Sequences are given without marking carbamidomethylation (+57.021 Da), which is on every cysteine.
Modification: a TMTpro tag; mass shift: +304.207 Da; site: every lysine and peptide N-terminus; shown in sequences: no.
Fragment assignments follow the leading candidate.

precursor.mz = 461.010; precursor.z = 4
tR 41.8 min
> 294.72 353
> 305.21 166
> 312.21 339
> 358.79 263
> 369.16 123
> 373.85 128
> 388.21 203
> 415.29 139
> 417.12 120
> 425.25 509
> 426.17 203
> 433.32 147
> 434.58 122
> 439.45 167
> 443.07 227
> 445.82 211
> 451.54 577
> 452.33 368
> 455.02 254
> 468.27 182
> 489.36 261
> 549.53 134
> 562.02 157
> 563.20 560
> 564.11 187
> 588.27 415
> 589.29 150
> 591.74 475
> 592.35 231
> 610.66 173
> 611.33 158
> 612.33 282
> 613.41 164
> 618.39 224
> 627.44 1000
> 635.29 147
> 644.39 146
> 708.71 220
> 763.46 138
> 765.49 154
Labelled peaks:
312.21  y2 +HR
425.25  y3 +I
588.27  y4 +Y
294.72  y4++
358.79  y6++ +GA
563.20  b5++
591.74  b6++ +G
627.44  b7++ +A
765.49  b9++ +YI
369.16  y10+++ or b1++
426.17  y3 isotope
589.29  y4 isotope
Peptide call: KGESDGAYIHR 99%
Modifications: only the fixed ones | Intensity explained: 45% | Bonds covered: 5 of 10 | From protein: Coiled-coil domain-containing protein 137 (CCDC137, Q6PK04) | Stretches of unproven order: K1-D5, H10-R11

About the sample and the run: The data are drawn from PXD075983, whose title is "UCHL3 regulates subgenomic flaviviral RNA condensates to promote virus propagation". Sample source (organism): Homo sapiens. Recorded for this sample: strain: HEK293; material: streptavidin pulldown of cell lysate; extract: biotinylated proteins (BASU proximity labelling, streptavidin enrichment); mixed conditions: ZIKV sfRNA-BoxB or control RNA motif, Zika virus or mock infection. The sample was digested using trypsin. The instrument was Q Exactive HF, and the fragmentation method was CID. Fragment masses are of low resolution, good to about 0.5 m/z.